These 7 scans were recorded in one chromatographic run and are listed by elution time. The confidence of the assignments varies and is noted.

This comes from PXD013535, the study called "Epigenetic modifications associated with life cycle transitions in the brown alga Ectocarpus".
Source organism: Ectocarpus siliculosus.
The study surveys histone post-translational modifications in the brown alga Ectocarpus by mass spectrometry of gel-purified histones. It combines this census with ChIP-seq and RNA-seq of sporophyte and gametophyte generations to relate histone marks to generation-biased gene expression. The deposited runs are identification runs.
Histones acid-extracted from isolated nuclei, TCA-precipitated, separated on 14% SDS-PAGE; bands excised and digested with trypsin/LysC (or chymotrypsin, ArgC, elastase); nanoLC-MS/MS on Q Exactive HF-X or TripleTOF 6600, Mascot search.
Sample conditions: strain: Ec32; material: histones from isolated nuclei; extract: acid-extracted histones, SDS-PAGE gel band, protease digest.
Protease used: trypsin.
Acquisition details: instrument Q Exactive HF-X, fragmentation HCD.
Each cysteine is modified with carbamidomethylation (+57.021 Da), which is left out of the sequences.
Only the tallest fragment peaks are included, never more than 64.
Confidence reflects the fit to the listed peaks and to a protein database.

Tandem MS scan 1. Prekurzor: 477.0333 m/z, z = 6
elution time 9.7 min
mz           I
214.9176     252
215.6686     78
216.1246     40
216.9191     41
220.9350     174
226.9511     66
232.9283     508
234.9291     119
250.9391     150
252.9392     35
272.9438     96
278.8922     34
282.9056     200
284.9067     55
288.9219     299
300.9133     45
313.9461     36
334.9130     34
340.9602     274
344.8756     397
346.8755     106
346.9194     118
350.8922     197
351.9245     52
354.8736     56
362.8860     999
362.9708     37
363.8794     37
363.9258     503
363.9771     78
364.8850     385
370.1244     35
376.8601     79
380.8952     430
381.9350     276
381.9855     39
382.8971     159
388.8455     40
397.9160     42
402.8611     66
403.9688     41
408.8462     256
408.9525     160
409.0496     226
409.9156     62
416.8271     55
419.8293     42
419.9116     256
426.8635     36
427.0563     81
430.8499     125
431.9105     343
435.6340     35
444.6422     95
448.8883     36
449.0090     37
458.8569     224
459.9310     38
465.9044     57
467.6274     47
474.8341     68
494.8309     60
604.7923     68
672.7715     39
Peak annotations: no assignments
Candidate sequences: unknown

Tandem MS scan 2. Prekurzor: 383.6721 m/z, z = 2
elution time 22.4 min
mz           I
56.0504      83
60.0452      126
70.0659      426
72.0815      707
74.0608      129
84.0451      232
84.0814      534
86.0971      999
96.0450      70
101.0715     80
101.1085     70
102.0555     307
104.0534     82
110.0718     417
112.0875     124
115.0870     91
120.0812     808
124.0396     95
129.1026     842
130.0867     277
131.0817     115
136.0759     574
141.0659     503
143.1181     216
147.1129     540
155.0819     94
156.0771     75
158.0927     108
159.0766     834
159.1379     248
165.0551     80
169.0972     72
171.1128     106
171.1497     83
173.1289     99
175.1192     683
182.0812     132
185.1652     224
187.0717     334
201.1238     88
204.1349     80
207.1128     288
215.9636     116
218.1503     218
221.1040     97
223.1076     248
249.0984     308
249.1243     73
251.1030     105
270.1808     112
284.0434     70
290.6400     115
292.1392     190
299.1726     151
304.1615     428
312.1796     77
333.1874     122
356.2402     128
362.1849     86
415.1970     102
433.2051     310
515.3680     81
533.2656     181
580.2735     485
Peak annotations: no assignments
Candidate sequences: unknown

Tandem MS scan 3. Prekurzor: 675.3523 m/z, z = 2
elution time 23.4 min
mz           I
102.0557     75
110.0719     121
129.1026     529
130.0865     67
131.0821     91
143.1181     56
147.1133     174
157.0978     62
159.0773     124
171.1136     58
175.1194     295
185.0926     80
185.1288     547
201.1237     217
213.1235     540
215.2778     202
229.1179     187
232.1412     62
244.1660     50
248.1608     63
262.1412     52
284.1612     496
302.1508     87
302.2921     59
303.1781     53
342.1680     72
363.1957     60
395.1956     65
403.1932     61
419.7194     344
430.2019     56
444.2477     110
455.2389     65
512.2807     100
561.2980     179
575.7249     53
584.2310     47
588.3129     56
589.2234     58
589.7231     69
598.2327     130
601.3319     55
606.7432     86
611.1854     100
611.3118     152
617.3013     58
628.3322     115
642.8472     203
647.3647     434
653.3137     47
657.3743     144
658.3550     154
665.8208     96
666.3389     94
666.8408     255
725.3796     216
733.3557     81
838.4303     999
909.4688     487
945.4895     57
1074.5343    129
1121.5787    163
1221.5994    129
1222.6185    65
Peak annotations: 147.1133: y1 +K, 248.1608: y2 +T, 601.3319: y6, 945.4895: y9 +MGR, 1074.5343: y10 +E, 1221.5994: y11 +F, 611.3118: y11^2, 129.1026: y1-H2O, 130.0865: y1-NH3, 666.3389: parent-H2O^2, 666.8408: parent-NH3^2, 102.0557: imm(E)
Candidate sequences:
* KFEMGRPAANTK (probable)
Elemental formula: C58H96N18O17S
Precursor mass error: -1.6 ppm
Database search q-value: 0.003
Residues whose order the peaks leave open: M4-R6, P7-N10

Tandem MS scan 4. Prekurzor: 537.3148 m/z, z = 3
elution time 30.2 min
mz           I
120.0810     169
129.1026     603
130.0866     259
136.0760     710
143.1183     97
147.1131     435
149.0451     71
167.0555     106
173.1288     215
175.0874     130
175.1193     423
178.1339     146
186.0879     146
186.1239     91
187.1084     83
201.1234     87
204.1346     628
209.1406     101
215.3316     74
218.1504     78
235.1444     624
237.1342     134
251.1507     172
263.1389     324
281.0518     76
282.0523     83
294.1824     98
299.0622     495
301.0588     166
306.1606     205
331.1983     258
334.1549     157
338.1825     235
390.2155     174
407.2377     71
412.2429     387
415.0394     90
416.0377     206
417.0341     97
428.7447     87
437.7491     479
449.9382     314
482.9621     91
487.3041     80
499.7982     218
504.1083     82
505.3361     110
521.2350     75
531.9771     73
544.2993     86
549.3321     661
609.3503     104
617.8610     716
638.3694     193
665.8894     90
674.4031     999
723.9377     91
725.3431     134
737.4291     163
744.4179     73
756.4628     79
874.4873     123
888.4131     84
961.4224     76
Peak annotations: 175.1193: y1 +R, 487.3041: y4 +PSK, 499.7982: y8^2, 549.3321: y9^2 +V, 617.8610: y10^2 +H, 412.2429: y10^3, 674.4031: y11^2 +L, 449.9382: y11^3, 723.9377: y12^2 +V, 482.9621: y12^3, 263.1389: b2 +YV, 609.3503: y10-NH3^2, 665.8894: y11-NH3^2, 235.1444: a2, 136.0760: imm(Y)
Candidate sequences:
* YVLHVQINRPSKR (confident)
Elemental formula: C72H120N24O18
Precursor mass error: +0.8 ppm
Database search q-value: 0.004
Residues whose order the peaks leave open: Q6-R9, P10-K12

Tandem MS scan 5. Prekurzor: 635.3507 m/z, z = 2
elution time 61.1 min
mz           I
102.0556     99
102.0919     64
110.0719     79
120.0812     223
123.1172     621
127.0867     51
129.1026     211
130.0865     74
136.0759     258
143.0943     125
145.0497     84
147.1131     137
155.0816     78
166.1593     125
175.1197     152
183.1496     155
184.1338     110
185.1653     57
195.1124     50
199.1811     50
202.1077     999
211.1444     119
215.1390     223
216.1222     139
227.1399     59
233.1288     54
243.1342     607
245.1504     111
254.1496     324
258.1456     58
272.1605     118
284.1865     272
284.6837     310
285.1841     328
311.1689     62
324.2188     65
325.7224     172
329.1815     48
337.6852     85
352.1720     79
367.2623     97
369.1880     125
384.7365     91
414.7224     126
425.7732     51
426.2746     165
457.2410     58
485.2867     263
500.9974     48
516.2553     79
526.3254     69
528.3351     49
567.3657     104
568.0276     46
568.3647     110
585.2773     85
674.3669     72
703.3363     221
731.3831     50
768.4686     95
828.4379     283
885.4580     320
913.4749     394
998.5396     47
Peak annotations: 175.1197: y1 +R, 674.3669: y6, 337.6852: y6^2, 731.3831: y7 +G, 828.4379: y8 +P, 414.7224: y8^2, 885.4580: y9 +G, 998.5396: y10 +L, 272.1605: b3 +GTL, 254.1496: b3-H2O, 120.0812: imm(F)
Candidate sequences:
* GTLLGPGPPSAFR (probable)
Elemental formula: C58H92N16O16
Precursor mass error: -0.7 ppm
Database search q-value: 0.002
Residues whose order the peaks leave open: G1-L3, P8-F12

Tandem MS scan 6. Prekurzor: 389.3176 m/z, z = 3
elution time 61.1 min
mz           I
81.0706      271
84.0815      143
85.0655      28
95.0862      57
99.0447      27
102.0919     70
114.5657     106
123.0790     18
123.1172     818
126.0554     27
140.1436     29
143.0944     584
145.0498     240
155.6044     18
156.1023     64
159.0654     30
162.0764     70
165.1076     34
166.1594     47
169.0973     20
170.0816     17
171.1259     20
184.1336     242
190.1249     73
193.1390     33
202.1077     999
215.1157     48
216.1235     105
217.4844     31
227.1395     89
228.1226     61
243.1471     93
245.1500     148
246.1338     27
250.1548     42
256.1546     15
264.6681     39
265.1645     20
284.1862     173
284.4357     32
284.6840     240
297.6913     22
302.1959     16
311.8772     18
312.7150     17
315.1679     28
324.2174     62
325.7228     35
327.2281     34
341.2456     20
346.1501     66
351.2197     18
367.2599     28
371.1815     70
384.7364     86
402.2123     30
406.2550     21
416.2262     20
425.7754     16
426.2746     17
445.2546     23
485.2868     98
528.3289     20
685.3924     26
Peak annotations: no assignments
Candidate sequences: no confident match

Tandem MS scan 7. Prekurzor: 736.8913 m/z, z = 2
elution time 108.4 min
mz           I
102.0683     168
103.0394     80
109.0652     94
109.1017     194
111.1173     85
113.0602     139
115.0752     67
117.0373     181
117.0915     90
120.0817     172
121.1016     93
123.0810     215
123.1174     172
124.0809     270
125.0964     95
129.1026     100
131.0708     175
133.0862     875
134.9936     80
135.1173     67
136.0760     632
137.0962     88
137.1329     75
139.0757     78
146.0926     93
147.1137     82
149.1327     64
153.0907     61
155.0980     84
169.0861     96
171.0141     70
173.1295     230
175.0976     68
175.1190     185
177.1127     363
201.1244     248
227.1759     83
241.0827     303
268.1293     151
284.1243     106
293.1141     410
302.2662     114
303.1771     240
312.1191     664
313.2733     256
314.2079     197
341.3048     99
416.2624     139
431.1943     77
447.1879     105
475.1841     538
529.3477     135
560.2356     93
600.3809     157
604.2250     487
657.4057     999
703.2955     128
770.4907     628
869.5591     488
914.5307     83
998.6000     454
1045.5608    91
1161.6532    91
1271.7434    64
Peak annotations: no assignments
Candidate sequences: unidentified